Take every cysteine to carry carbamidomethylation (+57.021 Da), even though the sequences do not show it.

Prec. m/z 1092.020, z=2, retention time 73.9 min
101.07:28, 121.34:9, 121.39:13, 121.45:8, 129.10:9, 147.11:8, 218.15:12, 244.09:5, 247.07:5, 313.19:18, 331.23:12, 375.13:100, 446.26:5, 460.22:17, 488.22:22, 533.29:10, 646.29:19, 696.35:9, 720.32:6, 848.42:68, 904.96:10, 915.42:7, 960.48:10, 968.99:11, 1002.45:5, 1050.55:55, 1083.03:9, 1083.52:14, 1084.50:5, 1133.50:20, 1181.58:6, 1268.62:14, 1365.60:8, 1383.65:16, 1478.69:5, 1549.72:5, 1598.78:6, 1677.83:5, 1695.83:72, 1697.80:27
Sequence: MDQIPSKDSMPGSLYSDLAK
Posterior probability: 99%
PTMs: none | Monoisotopic mass: 2182.0286 Da | Intensity explained: 83% | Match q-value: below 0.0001 | Precursor neutral mass: 2182.025 Da | Residues whose order the peaks leave open: M1-D2, S6-K7, P11-L14
Peak annotations: 101.07 [imm Q], 129.10 [y1-H2O], 147.11 [y1], 218.15 [y2], 244.09 [int. DQ], 247.07 [b2], 313.19 [int. PSK], 331.23 [y3], 375.13 [b3], 446.26 [y4], 460.22 [a4], 488.22 [b4], 533.29 [y5], 646.29 [int. PSKDSM], 696.35 [y6], 848.42 [y16++], 904.96 [y17++], 915.42 [b8], 960.48 [y18-NH3++], 968.99 [y18++], 1002.45 [b9], 1050.55 [y10], 1133.50 [b10], 1181.58 [y11], 1268.62 [y12], 1383.65 [y13], 1598.78 [y15], 1695.83 [y16]

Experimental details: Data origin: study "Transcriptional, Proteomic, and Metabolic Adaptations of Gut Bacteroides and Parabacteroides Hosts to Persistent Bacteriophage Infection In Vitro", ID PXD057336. The digesting enzyme was trypsin. MS instrument: Orbitrap Exploris 480 | fragmentation: HCD.